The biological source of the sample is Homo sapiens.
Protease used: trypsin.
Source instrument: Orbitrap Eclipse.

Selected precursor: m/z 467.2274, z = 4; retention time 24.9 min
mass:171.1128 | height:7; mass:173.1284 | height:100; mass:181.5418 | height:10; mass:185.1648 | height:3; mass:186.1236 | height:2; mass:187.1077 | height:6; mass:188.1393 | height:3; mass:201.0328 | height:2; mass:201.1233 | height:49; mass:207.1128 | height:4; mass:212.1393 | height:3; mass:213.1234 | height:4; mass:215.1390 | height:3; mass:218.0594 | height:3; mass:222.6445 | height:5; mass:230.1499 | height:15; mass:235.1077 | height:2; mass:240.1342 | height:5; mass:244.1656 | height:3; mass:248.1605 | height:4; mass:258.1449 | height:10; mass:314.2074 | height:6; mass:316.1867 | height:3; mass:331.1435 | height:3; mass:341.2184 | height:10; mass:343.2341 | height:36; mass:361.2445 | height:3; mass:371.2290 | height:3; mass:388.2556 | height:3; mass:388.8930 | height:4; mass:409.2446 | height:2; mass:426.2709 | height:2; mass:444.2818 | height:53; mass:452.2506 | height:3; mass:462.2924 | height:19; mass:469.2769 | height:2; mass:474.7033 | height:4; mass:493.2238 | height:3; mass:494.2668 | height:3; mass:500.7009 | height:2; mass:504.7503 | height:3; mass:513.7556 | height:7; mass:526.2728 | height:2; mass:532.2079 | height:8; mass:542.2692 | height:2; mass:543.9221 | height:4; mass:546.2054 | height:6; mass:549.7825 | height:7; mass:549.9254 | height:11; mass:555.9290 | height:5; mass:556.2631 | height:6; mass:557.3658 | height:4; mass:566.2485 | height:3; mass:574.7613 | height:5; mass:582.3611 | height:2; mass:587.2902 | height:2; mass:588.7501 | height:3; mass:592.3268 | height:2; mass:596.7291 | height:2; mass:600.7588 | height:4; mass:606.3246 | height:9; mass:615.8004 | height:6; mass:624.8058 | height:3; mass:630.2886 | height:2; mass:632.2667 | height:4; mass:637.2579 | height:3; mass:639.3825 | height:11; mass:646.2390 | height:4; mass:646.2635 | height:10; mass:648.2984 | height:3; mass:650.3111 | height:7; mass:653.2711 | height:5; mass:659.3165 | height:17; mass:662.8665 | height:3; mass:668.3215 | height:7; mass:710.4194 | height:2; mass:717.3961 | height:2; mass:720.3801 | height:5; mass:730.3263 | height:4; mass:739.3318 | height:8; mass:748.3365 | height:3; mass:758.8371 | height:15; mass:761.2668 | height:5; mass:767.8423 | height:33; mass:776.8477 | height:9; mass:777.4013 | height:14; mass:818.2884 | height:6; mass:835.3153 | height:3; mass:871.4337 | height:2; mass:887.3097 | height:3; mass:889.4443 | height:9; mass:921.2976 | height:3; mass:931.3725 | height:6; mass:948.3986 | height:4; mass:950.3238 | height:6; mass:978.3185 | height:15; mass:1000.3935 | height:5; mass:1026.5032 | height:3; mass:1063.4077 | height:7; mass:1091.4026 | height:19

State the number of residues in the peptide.
Peptide length = 17 residues.

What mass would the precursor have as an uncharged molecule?
The calculation (m/z − 1.00728) × 4 returns 1864.880 Da.

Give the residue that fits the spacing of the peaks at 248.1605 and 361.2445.
A difference of 113.0840 is observed; it matches leucine or isoleucine (L/I), residue mass 113.0841.

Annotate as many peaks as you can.
internal IG (171.11) | a2+ (173.13) | b2+ (201.12) | internal LT (215.14) | internal GC[+57.0215] (218.06) | y4-H2O++ (222.64) | y2-H2O+ (230.15) | y2+ (248.16) | b3+ (314.21) | internal TLT (316.19) | internal IGC[+57.0215] (331.14) | y3-H2O+ (343.23) | y3+ (361.24) | b4+ (371.23) | y4-H2O+ (444.28) | y4+ (462.29) | y9-H2O++ (513.76) | y15+++ (555.93) | y15+++ isotope (556.26) | y5-H2O+ (557.37) | b11++ (566.25) | y10-H2O++ (587.29) | y11-H2O++ (615.80) | y11++ (624.81) | b12-H2O++ (637.26) | b12++ (646.26) | y12-H2O++ (659.32) | y12++ (668.32) | y6-H2O+ (717.40) | y13-H2O++ (739.33) | y13++ (748.34) | y14-H2O++ (767.84) | y14++ (776.85) | y8-H2O+ (889.44) | y9-H2O+ (1026.50)

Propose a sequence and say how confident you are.
TVIGC[+57.0215]SGFHGDC[+57.0215]LTLTK (confidence 99%)